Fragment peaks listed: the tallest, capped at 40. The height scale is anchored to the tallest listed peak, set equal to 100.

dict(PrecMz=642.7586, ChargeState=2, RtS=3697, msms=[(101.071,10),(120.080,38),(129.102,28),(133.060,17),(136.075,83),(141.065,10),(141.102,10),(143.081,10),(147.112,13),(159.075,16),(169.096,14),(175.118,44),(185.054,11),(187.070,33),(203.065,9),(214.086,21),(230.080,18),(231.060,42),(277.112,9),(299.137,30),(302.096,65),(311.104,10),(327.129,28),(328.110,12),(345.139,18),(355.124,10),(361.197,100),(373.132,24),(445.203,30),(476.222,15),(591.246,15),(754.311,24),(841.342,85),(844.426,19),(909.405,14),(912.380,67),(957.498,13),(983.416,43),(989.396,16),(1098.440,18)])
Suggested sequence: AN(deam)DAASYDDWR, probability 98%
Mods: deamidation on N2
Molecular formula: C54H73N15O22
Calculated monoisotopic mass: 1283.5055 Da
Intensity explained: 66%
Bonds covered: 9 of 10
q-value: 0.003
Order not shown by the fragments: A1-N2
Assignments: 175.118 (y1) | 361.197 (y2) | 476.222 (y3) | 591.246 (y4) | 754.311 (y5) | 841.342 (y6) | 912.380 (y7) | 983.416 (y8) | 1098.440 (y9) | 187.070 (b2) | 302.096 (b3) | 373.132 (b4) | 355.124 (b4-H2O) | 159.075 (a2) | 345.139 (a4) | 143.081 (internal AA) | 203.065 (internal N(deam)D-CO) | 231.060 (internal N(deam)D) | 136.075 (imm(Y))

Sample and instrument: The sample: organism: bacterioplankton community (unclassified bacteria); material: seawater, 0.2-3 µm filter fraction (free-living bacteria); setting: coastal North Sea, 1 m depth, spring phytoplankton bloom; time: sampling day 7; time of day: 9 pm (late); fraction: gel slice 19. Protein cleavage by trypsin. Acquired on Q Exactive with HCD.